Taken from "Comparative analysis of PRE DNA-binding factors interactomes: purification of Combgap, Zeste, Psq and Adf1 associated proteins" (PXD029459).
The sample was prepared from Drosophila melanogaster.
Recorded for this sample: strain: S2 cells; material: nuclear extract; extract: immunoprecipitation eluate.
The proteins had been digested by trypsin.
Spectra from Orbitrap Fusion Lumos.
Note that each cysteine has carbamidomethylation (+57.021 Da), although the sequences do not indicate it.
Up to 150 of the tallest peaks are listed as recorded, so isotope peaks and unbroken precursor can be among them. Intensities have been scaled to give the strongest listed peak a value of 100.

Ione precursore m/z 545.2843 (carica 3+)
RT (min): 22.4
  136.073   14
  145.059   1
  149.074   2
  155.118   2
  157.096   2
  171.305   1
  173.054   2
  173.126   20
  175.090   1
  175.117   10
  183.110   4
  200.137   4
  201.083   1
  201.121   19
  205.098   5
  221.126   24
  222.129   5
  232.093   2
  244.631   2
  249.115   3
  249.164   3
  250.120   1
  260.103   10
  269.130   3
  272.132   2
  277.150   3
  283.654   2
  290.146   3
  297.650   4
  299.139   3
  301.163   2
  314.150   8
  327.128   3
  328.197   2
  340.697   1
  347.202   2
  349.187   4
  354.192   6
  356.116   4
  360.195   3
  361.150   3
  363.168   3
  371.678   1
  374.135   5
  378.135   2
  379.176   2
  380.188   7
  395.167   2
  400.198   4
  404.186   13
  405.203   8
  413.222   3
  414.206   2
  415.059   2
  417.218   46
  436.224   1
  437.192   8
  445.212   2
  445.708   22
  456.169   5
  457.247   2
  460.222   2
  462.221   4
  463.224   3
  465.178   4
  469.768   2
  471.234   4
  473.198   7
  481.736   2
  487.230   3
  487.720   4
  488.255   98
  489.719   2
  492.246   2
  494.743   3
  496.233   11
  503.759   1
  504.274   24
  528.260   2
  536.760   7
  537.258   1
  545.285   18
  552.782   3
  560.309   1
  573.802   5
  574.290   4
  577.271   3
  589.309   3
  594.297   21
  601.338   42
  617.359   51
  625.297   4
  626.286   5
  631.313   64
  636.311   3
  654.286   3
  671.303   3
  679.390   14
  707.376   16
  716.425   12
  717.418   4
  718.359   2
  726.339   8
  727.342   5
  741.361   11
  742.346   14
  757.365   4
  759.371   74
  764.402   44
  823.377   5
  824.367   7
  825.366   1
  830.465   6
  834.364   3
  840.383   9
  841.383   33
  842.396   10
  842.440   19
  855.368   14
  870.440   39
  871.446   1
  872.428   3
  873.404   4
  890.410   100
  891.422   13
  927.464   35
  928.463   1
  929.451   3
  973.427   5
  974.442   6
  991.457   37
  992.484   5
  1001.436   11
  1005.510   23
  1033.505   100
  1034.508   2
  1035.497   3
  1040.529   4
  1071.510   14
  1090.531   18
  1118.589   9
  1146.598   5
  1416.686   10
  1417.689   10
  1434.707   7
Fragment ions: 175.117 y(1) +R; 360.195 y(3) +AN; 417.218 y(4) +G; 488.255 y(5) +A; 244.631 y(5)^2; 601.338 y(6) +I; 764.402 y(7) +Y; 927.464 y(8) +Y; 1040.529 y(9) +I; 589.309 y(10)^2 +H; 1434.707 y(12) +QE; 200.137 b(2) +AK; 328.197 b(3) +Q; 457.247 b(4) +E; 594.297 b(5) +H; 297.650 b(5)^2; 707.376 b(6) +I; 354.192 b(6)^2; 870.440 b(7) +Y; 1033.505 b(8) +Y; 1146.598 b(9) +I; 573.802 b(9)^2; 272.132 y(2)-NH3; 400.198 y(4)-NH3; 471.234 y(5)-NH3; 1416.686 y(12)-H2O; 1417.689 y(12)-NH3; 183.110 b(2)-NH3; 577.271 b(5)-NH3; 1005.510 a(8); 1118.589 a(9); 545.285 precursor^3; 380.188 EHI internal; 395.167 QEH internal; 136.073 Y immonium; 871.446 b(7) 13C; 928.463 y(8) 13C; 1034.508 b(8) 13C
Putative IDs:
  AKQEHIYYIAGANR [99%]
Modified residues: none | Elemental formula: C73H112N22O21 | Monoisotopic mass: 1632.8372 Da | Explained intensity: 40% | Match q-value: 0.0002 | Species: Drosophila melanogaster
Apparently also in the isolation window: VTMQNLNDR/2 at m/z 545.77, with 201.121 b(2); 290.146 y(2); 404.186 y(3); 460.222 b(4); 631.313 y(5); 759.371 y(6); 890.410 y(7); 991.457 y(8)